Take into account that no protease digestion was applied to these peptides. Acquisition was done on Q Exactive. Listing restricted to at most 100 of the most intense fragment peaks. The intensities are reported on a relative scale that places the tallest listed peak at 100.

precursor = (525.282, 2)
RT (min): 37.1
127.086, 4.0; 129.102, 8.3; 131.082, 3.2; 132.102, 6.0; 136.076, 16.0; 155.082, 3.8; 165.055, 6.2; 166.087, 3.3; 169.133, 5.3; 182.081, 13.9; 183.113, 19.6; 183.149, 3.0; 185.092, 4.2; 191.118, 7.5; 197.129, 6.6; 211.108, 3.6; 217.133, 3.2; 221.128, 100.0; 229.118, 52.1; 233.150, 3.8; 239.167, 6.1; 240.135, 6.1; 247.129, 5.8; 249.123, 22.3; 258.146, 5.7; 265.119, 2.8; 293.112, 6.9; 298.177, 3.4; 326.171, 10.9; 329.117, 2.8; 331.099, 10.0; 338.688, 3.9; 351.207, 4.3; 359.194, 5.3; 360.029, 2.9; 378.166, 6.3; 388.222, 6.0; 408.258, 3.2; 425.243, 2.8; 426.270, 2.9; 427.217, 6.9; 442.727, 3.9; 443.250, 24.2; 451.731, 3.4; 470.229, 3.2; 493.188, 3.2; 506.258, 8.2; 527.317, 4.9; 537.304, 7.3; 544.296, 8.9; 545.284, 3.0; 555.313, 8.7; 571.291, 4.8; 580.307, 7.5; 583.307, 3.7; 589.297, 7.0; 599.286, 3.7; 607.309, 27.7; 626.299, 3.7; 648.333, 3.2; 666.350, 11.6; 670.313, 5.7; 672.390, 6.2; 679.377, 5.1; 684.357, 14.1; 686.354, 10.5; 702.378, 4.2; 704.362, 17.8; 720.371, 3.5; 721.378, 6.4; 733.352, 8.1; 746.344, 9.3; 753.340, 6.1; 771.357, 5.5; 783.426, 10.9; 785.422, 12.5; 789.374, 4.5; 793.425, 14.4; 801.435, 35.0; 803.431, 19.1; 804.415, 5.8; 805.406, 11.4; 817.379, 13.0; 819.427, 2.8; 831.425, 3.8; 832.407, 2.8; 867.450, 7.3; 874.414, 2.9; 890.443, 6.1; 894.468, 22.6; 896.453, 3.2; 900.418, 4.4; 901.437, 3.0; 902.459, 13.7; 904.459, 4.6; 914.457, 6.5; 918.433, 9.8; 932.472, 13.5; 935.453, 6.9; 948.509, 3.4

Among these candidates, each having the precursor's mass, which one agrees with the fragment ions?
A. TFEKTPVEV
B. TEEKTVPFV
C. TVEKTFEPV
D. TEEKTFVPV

A, which is TFEKTPVEV. Number of matched b and y ions: 13 for A, 2 for B, 2 for C and 2 for D.

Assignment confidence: high, 99%
Ions assigned:
* 247.129 = y2
* 443.250 = y4
* 544.296 = y5
* 672.390 = y6
* 801.435 = y7
* 948.509 = y8
* 249.123 = b2
* 378.166 = b3
* 506.258 = b4
* 607.309 = b5
* 704.362 = b6
* 803.431 = b7
* 932.472 = b8
* 229.118 = y2-H2O
* 425.243 = y4-H2O
* 783.426 = y7-H2O
* 589.297 = b5-H2O
* 686.354 = b6-H2O
* 785.422 = b7-H2O
* 914.457 = b8-H2O
* 221.128 = a2
* 169.133 = internal PV-CO
* 197.129 = internal PV
* 240.135 = internal EK-H2O
* 258.146 = internal EK
* 298.177 = internal TPV
* 326.171 = internal PVE
* 359.194 = internal EKT
* 426.270 = internal KTPV
* 427.217 = internal TPVE
Another precursor seems to contribute: FPDRTEATI [z=2] - y1 132.102, y2 233.150, b6 746.344, y7 805.406, b7 817.379, y8 902.459, b8 918.433